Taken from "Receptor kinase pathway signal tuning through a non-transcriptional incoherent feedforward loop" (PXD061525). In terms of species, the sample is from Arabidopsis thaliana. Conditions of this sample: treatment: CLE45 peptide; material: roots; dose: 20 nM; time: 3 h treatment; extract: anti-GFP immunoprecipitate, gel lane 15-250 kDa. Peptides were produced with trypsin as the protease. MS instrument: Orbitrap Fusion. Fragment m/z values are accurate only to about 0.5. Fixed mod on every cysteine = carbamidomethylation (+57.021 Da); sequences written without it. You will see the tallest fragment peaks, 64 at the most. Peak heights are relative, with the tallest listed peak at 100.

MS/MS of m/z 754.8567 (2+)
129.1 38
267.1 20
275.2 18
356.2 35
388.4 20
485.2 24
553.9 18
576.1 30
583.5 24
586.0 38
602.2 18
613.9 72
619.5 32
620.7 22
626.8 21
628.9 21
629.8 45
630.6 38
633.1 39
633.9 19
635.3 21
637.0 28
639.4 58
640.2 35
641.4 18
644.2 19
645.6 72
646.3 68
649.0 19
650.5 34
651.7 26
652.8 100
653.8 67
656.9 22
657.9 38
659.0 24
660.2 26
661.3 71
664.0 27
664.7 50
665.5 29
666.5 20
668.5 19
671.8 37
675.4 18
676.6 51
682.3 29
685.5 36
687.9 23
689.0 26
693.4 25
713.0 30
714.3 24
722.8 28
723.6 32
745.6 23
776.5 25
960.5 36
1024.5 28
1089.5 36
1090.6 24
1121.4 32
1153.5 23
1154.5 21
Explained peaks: 275.2 -> y2 +KK, 388.4 -> y3 +L, 776.5 -> y7, 1024.5 -> y9 +TM(ox), 1153.5 -> y10 +E, 356.2 -> b3 +AFH, 485.2 -> b4 +E, 1121.4 -> b10, 129.1 -> y1-H2O
ID: AFHETM(ox)ADSDLKK (fairly high)
Mods: oxidation on M6
Molecular formula: C64H101N17O23S
Calculated monoisotopic mass: 1507.6977 Da
Error: +0.8 ppm
Cleavages seen: 5 of 12
Precursor neutral mass: 1507.699 Da